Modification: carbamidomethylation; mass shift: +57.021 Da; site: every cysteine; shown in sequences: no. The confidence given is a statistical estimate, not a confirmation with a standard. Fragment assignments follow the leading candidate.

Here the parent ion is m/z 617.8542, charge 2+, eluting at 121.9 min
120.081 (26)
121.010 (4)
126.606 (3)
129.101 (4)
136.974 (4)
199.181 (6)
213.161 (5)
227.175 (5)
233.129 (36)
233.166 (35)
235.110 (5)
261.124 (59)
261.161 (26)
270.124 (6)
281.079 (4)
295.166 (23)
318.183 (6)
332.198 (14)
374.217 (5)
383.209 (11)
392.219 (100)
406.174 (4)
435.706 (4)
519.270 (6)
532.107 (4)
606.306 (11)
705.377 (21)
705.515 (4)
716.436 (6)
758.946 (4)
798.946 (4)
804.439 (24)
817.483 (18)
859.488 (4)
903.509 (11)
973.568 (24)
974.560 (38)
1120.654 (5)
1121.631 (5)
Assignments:
974.560: y9+
233.166: a2+
120.081: Imm-F
261.161: b2+
804.439: y7+
705.377: y6+
332.198: b3+
606.306: y5+
903.509: y8+
716.436: b7+
519.270: y4+
Potential peptides: {"FLAVVVSALCR": "high"}
Mods: only the fixed ones
Chemical formula: C56H95N15O14S
Precursor error: +2.8 ppm
Explained intensity: 38%
Measured neutral mass: 1233.694 Da
Order not shown by the fragments: F1-L2, A8-R11

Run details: Sampled organism(s): Danio rerio. Experimental condition: material: gut; genotype: wild type. enzyme=trypsin. Spectra were recorded on Orbitrap Exploris 480 using HCD fragmentation.